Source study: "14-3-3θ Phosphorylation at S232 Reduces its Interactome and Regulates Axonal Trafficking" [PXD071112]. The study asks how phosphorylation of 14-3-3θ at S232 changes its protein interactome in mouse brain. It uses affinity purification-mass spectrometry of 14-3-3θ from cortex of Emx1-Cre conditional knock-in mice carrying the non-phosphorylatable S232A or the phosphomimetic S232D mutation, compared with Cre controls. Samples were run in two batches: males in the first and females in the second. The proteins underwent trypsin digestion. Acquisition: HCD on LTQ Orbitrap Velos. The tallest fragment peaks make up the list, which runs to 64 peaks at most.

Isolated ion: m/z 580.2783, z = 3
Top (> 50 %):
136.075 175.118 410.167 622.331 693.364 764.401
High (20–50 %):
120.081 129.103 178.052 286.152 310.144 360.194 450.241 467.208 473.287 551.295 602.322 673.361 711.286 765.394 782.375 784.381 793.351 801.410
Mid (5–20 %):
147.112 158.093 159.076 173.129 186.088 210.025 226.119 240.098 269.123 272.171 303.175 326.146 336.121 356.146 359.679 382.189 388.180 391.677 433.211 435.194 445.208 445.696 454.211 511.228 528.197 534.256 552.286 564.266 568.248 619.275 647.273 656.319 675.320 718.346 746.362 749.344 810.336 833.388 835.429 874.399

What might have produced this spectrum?
YDREM(ox)VQQAELGQR
Confidence: 99%
Not ruled out: nothing close

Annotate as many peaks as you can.
175.118 y1 +R, 303.175 y2 +Q, 360.194 y3 +G, 473.287 y4 +L, 602.322 y5 +E, 673.361 y6 +A, 801.410 y7 +Q, 435.194 b3 +YDR, 711.286 b5 +EM(ox), 356.146 b5++, 810.336 b6 +V, 158.093 y1-NH3, 286.152 y2-NH3, 656.319 y6-NH3, 784.381 y7-NH3, 647.273 b5-CH4SO, 874.399 b7-CH4SO, 136.075 immonium Y